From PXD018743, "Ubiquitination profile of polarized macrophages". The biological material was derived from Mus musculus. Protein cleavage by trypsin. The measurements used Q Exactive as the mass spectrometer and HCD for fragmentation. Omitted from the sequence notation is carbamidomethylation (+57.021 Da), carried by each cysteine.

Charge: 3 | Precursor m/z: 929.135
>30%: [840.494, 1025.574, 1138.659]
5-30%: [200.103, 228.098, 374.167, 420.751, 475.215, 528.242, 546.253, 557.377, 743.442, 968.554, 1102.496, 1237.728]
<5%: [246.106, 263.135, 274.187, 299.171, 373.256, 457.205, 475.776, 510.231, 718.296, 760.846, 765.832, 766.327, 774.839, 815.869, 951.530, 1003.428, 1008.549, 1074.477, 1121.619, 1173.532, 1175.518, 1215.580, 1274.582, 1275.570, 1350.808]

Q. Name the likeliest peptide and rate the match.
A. SSAQTAGSDNK[GG]NCLVLGQPGEALVVR
Confidence in the match: 0.99

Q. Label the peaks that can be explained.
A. internal-AQ at 200.103 | b3-18 at 228.098 | b3 at 246.106 | y2 at 274.187 | internal-LGQ at 299.171 | y3 at 373.256 | b4 at 374.167 | y8^2 at 420.751 | b5-18 at 457.205 | b5 at 475.215 | y9-18^2 at 475.776 | b6-18 at 528.242 | b6 at 546.253 | y5 at 557.377 | b13^2 at 718.296 | y7 at 743.442 | b14-18^2 at 765.832 | b14-17^2 at 766.327 | b14^2 at 774.839 | y8 at 840.494 | y9-17 at 951.530 | y9 at 968.554 | y10-17 at 1008.549 | y10 at 1025.574 | y11 at 1138.659 | y12 at 1237.728 | y13 at 1350.808

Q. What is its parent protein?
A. Thymidine kinase, cytosolic (Tk1, P04184), residues 193 to 218.